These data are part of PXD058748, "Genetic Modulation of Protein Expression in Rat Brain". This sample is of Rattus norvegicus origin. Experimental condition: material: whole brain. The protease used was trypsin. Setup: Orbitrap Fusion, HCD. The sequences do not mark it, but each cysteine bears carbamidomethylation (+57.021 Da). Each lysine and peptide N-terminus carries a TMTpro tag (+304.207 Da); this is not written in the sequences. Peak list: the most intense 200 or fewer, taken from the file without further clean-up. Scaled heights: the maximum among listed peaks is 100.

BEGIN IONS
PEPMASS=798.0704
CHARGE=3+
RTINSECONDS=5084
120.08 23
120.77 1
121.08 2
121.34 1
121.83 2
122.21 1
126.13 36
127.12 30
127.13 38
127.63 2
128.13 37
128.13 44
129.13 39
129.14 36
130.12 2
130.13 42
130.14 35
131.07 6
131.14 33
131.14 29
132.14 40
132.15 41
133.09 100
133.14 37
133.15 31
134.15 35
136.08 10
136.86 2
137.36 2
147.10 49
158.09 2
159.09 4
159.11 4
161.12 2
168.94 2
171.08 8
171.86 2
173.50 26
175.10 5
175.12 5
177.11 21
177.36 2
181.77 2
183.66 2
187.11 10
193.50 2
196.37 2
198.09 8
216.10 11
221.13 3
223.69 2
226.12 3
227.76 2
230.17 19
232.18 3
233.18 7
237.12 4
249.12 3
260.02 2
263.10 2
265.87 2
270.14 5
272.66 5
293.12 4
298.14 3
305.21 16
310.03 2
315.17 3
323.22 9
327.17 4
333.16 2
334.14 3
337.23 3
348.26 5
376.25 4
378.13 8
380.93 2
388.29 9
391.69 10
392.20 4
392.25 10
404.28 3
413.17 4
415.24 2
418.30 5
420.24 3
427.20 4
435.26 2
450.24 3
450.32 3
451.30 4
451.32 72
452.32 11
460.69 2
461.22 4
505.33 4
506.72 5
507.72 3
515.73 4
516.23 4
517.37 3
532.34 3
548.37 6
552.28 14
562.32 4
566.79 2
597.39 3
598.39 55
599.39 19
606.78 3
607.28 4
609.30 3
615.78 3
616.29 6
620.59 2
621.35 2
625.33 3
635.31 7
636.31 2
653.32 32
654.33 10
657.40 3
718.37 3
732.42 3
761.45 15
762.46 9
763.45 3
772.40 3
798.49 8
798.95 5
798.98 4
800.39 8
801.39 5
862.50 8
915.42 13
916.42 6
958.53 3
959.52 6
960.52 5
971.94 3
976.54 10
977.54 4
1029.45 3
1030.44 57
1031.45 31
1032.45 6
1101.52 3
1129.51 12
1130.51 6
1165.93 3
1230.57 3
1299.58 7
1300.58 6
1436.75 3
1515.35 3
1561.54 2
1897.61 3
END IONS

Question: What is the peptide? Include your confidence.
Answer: SCTFDDVTSVNTYFK (confidence 0.99)

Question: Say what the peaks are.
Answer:
- imm(F), 120.08
- imm(F) 13C, 121.08
- reporter, 126.13
- reporter, 127.12
- reporter, 127.13
- reporter, 128.13
- reporter, 128.13
- reporter, 129.13
- reporter, 129.14
- reporter, 130.13
- reporter, 130.14
- reporter, 131.14
- reporter, 131.14
- reporter, 132.14
- reporter, 132.15
- reporter, 133.14
- reporter, 133.15
- reporter, 134.15
- imm(Y), 136.08
- internal SV-CO, 159.11
- internal SV, 187.11
- internal NT-H2O, 198.09
- internal NT, 216.10
- internal TF-CO, 221.13
- internal TF, 249.12
- internal FD, 263.10
- whole tag, 305.21
- internal VNT, 315.17
- internal FDD, 378.13
- b(1), 392.25
- y(1), 451.32
- y(1) 13C, 452.32
- b(2), 552.28
- y(2), 598.39
- y(2) 13C, 599.39
- a(3), 625.33
- b(3)-H2O, 635.31
- b(3)-H2O 13C, 636.31
- b(3), 653.32
- b(3) 13C, 654.33
- y(3), 761.45
- y(3) 13C, 762.46
- y(3) 13C2, 763.45
- a(4), 772.40
- b(4), 800.39
- b(4) 13C, 801.39
- y(4), 862.50
- b(5), 915.42
- b(5) 13C, 916.42
- y(5)-H2O, 958.53
- y(5)-NH3, 959.52
- y(5)-NH3 13C, 960.52
- y(5), 976.54
- y(5) 13C, 977.54
- b(6), 1030.44
- b(6) 13C, 1031.45
- b(6) 13C2, 1032.45
- a(7), 1101.52
- b(7), 1129.51
- b(7) 13C, 1130.51
- b(8), 1230.57
- b(9)-H2O, 1299.58
- b(9)-H2O 13C, 1300.58

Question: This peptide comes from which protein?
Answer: Synaptic vesicle glycoprotein 2C (Sv2c, Q9Z2I6), residues 519 to 533.

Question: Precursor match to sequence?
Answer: The m/z should be 798.0711 in theory, so the error is -0.8 ppm.